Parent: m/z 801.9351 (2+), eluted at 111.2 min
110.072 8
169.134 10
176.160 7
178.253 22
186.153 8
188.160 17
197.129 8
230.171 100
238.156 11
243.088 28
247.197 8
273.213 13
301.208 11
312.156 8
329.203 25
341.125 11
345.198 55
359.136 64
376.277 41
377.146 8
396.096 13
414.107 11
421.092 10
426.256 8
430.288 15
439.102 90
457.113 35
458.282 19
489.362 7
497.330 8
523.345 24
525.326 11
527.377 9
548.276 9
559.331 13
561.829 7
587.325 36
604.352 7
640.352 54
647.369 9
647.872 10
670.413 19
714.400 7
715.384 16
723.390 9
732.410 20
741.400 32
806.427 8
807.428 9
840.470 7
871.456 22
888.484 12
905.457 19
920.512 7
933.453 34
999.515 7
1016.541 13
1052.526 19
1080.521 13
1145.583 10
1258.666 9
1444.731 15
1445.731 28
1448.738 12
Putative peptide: [TMT6plex]-DLEQW[Dioxidation]FFK[TMT6plex], probability 0.90
Calculated mass: 1601.8495 Da
Error: +3.8 ppm
Cleavages seen: 7 of 7
Protein: Leucine--tRNA ligase (leuS, B8FUR3)
Position in protein: 187-194
Protein's organism: Desulfitobacterium hafniense
Peak assignments:
110.072 8 n/a
169.134 10 n/a
176.160 7 n/a
178.253 22 n/a
186.153 8 n/a
188.160 17 n/a
197.129 8 n/a
230.171 100 whole tag
238.156 11 n/a
243.088 28 n/a
247.197 8 n/a
273.213 13 n/a
301.208 11 n/a
312.156 8 n/a
329.203 25 n/a
341.125 11 n/a
345.198 55 b1
359.136 64 n/a
376.277 41 y1
377.146 8 n/a
396.096 13 n/a
414.107 11 n/a
421.092 10 n/a
426.256 8 n/a
430.288 15 a2
439.102 90 n/a
457.113 35 n/a
458.282 19 b2
489.362 7 n/a
497.330 8 n/a
523.345 24 y2
525.326 11 n/a
527.377 9 n/a
548.276 9 n/a
559.331 13 a3
561.829 7 n/a
587.325 36 b3
604.352 7 n/a
640.352 54 n/a
647.369 9 n/a
647.872 10 n/a
670.413 19 y3
714.400 7 n/a
715.384 16 b4
723.390 9 n/a
732.410 20 n/a
741.400 32 n/a
806.427 8 n/a
807.428 9 n/a
840.470 7 n/a
871.456 22 y4-NH3
888.484 12 y4
905.457 19 a5
920.512 7 n/a
933.453 34 b5
999.515 7 y5-NH3
1016.541 13 y5
1052.526 19 a6
1080.521 13 b6
1145.583 10 y6
1258.666 9 y7
1444.731 15 n/a
1445.731 28 n/a
1448.738 12 n/a

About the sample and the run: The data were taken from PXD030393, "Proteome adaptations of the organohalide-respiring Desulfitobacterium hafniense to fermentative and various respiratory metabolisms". Organism(s): Desulfitobacterium hafniense DCB-2. Recorded for this sample: strain: DCB-2; material: cells; extract: OFF-Gel peptide fraction; fraction: 01. Peptides were generated by digestion with trypsin. MS instrument: Orbitrap Fusion Lumos | fragmentation: HCD.